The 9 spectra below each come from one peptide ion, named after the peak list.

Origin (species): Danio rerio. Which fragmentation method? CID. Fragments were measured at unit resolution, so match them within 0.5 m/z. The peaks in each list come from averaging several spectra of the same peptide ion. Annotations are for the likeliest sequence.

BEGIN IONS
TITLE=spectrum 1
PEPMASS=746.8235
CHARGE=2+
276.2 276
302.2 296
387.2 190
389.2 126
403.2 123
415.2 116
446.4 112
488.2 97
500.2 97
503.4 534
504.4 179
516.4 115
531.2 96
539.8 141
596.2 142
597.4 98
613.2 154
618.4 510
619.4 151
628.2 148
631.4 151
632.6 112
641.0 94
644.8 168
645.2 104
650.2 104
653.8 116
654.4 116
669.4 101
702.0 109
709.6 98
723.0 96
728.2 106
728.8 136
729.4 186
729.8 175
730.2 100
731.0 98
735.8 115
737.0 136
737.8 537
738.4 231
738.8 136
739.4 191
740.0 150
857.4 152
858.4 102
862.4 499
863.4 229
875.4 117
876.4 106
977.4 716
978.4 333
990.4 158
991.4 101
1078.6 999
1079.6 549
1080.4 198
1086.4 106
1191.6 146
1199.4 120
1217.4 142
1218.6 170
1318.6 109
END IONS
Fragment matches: 1078.6 y10, 977.4 y9, 1079.6 y10 isotope, 737.8 p-H2O 2+, 503.4 y5, 618.4 y6, 862.4 y8, 978.4 y9 isotope, 302.2 b3, 276.2 y2, 863.4 y8 isotope, 387.2 a4, 729.4 y7-H2O, 504.4 y5 isotope, 990.4 b9, 857.4 b8-H2O, 619.4 y6 isotope, 631.4 b6, 1191.6 y11, 539.8 y10 2+, 389.2 y3, 875.4 b8, 415.2 b4, 516.4 b5, 446.4 y4, 1318.6 b13, 1086.4 b11-H2O, 858.4 b8-H2O isotope, 991.4 b9 isotope
Putative IDs:
  GEDITDDEDGGITR: 99%

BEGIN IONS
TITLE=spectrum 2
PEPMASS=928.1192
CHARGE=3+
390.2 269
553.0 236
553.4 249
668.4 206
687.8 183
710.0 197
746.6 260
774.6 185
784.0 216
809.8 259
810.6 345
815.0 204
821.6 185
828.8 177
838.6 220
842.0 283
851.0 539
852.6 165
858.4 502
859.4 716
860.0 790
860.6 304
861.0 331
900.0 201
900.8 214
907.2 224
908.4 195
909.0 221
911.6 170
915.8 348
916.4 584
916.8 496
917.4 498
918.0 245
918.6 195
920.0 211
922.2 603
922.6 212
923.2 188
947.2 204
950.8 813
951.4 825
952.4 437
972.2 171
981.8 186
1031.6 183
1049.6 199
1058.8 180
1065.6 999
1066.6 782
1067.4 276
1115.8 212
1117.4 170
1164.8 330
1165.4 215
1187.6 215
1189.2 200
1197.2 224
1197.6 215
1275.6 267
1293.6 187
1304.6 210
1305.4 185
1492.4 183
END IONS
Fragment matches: 1065.6 y8, 951.4 y7, 1066.6 y8 isotope, 859.4 b17 2+, 922.2 p-H2O 3+, 916.4 b18 2+, 952.4 y7 isotope, 1164.8 y9, 390.2 y3, 1275.6 y10-NH3, 553.4 y4, 1197.2 b22 2+, 1115.8 b21 2+, 1304.6 b24 2+, 668.4 y5, 981.8 y17 2+, 821.6 b8, 1031.6 b10
Putative IDs:
  APSDLSHLPISDTGVQVNPWDYSQR: 90%
Species: Danio rerio

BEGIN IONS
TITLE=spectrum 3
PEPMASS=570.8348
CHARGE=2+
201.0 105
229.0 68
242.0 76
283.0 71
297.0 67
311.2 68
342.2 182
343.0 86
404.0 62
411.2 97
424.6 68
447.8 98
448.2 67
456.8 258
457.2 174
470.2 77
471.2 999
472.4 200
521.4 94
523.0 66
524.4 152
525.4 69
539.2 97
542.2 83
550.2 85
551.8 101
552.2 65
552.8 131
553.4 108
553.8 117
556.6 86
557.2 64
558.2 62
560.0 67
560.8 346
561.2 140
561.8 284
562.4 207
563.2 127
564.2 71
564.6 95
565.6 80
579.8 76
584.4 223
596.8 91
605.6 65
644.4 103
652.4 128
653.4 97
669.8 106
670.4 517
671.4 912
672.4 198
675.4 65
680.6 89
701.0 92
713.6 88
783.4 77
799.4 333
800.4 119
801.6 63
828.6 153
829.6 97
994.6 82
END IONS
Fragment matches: 471.2 y4, 671.4 y6, 670.4 b6, 799.4 y7, 456.8 y8 2+, 584.4 y5, 472.4 y4 isotope, 672.4 y6 isotope, 342.2 b3, 652.4 b6-H2O, 800.4 y7 isotope, 539.2 b5-H2O, 994.6 b9, 470.2 b4, 229.0 b2, 557.2 b5
Putative IDs:
  DLLQSLPNLK: 99%

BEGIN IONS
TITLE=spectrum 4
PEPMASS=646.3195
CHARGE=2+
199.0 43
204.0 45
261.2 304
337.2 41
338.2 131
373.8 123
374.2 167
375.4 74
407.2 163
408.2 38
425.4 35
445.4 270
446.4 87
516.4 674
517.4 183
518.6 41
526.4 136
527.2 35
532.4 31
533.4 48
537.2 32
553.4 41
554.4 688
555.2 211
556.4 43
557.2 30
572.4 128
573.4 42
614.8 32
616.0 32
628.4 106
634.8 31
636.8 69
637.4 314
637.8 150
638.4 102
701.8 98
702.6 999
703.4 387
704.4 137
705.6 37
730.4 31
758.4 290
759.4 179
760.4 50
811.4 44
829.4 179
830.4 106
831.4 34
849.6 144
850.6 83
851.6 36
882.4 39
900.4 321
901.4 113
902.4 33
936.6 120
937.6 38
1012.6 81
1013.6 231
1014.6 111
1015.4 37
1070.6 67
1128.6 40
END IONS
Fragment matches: 702.6 y7, 516.4 y6, 703.4 y7 isotope, 900.4 b8-H2O, 637.4 p-H2O 2+, 261.2 y3, 758.4 b6-H2O, 445.4 y5, 1013.6 b9-H2O, 517.4 y6 isotope, 759.4 b6-H2O isotope, 829.4 b7-H2O, 374.2 y4, 849.6 y8, 338.2 b3-H2O, 572.4 b5-H2O, 936.6 y9, 901.4 b8-H2O isotope, 1014.6 b9-H2O isotope, 830.4 b7-H2O isotope, 446.4 y5 isotope, 850.6 y8 isotope, 1070.6 b10-H2O, 533.4 y10 2+, 573.4 b5-H2O isotope, 1128.6 b11-NH3, 937.6 y9 isotope
Putative IDs:
  EPESFWAALGGK: 99%

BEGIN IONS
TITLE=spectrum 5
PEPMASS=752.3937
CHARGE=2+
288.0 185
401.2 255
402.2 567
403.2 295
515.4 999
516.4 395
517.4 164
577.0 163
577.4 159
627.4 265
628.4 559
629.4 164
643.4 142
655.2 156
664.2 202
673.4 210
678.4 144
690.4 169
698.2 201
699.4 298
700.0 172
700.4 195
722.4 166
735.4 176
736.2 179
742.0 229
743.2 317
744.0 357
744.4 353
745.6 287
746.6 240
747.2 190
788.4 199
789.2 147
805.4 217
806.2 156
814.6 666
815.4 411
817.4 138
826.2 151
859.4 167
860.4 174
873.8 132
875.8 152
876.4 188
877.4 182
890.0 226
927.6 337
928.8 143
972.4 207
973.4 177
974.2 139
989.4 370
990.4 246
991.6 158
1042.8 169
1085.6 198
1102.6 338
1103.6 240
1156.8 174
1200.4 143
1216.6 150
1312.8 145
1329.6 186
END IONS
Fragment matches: 515.4 y4, 814.6 y7, 402.2 y3, 628.4 y5, 815.4 y7 isotope, 516.4 y4 isotope, 989.4 b9, 1102.6 b10, 927.6 y8, 743.2 p-H2O 2+, 699.4 y6, 990.4 b9 isotope, 1103.6 b10 isotope, 805.4 b7, 673.4 b6-NH3, 972.4 b9-NH3, 788.4 b7-NH3, 1085.6 b10-NH3, 876.4 b8, 1329.6 b12, 1156.8 y10, 690.4 b6, 859.4 b8-NH3, 629.4 y5 isotope, 577.4 b5, 1216.6 b11, 643.4 y11 2+
Putative IDs:
  AFENDIDALLNLR: 99%

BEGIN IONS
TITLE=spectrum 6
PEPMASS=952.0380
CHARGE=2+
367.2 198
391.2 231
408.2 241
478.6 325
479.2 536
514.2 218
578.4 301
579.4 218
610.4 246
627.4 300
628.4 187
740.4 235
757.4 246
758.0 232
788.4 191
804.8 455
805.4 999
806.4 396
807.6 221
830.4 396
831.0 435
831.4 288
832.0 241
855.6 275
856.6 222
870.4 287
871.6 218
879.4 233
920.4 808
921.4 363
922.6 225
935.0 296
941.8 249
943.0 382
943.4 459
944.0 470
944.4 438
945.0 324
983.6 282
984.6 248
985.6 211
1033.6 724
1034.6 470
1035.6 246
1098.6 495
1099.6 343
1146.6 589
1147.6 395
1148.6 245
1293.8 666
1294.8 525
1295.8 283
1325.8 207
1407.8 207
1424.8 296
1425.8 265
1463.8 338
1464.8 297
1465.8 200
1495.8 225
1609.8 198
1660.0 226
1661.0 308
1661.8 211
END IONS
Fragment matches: 805.4 y7, 920.4 y8, 1033.6 y9, 1293.8 y11, 1146.6 y10, 479.2 y4, 1294.8 y11 isotope, 1098.6 b10, 944.0 p-NH3 2+, 1034.6 y9 isotope, 943.4 p-H2O 2+, 806.4 y7 isotope, 830.4 y15 2+, 1147.6 y10 isotope, 921.4 y8 isotope, 1099.6 b10 isotope, 1463.8 y13, 578.4 y5, 1464.8 y13 isotope, 1424.8 b13, 870.4 b8, 983.6 b9, 1425.8 b13 isotope, 757.4 b7, 610.4 b6, 408.2 y3, 740.4 b7-NH3, 391.2 y3-NH3, 1660.0 y15, 1495.8 b14, 1325.8 b12, 1407.8 b13-NH3, 1609.8 b15, 788.4 y7-NH3
Putative IDs:
  KDPVGLFLLDNIVANFK: 99%

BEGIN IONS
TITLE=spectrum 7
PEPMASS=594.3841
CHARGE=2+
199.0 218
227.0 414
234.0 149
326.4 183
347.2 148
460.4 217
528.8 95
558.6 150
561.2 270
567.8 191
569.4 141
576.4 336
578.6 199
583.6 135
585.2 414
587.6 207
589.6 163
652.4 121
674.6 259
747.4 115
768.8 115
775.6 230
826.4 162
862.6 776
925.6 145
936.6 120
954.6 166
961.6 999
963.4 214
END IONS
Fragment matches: 961.6 y9, 862.6 y8, 227.0 b2, 585.2 p-H2O 2+, 561.2 y5, 674.6 y6, 775.6 y7, 199.0 a2, 460.4 y4, 326.4 b3, 954.6 b9, 234.0 y2, 347.2 y3, 936.6 b9-H2O
Putative IDs:
  LLVSTLTLLSK: 99%

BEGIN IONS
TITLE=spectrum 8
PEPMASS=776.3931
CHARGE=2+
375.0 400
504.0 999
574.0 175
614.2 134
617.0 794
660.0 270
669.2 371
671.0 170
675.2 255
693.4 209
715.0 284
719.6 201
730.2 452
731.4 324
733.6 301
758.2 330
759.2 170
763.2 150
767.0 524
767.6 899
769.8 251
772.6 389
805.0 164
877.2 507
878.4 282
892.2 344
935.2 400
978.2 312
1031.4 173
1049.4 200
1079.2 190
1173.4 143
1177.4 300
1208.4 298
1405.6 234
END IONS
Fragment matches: 504.0 y4, 767.6 p-H2O 2+, 617.0 y5, 877.2 y7, 730.2 y6, 935.2 b8, 375.0 y3, 669.2 y11 2+, 978.2 y8, 1177.4 b10, 1208.4 y10, 675.2 b6, 1405.6 b12, 1079.2 y9, 574.0 b5
Putative IDs:
  DVEETTFIIEDLK: 99%

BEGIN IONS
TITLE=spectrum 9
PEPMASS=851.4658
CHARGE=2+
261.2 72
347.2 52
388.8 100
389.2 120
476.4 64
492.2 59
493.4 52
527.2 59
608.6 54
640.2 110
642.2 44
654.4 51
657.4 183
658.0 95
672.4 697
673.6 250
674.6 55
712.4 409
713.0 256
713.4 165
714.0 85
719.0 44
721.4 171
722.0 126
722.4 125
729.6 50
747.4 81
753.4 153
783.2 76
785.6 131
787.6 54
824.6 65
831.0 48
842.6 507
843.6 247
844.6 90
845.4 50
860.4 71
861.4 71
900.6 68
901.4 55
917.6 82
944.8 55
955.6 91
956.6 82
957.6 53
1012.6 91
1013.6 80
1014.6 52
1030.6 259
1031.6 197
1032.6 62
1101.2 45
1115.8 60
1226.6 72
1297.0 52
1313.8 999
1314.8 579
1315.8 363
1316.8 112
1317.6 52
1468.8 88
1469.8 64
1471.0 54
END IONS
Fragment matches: 1313.8 y12, 672.4 y6, 1314.8 y12 isotope, 712.4 y13-H2O 2+, 1030.6 b9, 673.6 y6 isotope, 1031.6 b9 isotope, 657.4 y12 2+, 721.4 y13 2+, 785.6 y7, 389.2 b3, 955.6 y9, 1012.6 b9-H2O, 1468.8 b13, 917.6 b8, 747.4 b6, 1226.6 b11, 261.2 b2, 860.4 b7, 900.6 b8-NH3, 824.6 y8-H2O, 476.4 y4, 1469.8 b13 isotope, 1115.8 y10, 347.2 y3, 654.4 y6-H2O
Putative IDs:
  FIQPTC(cam)LGLPVEISK: 99%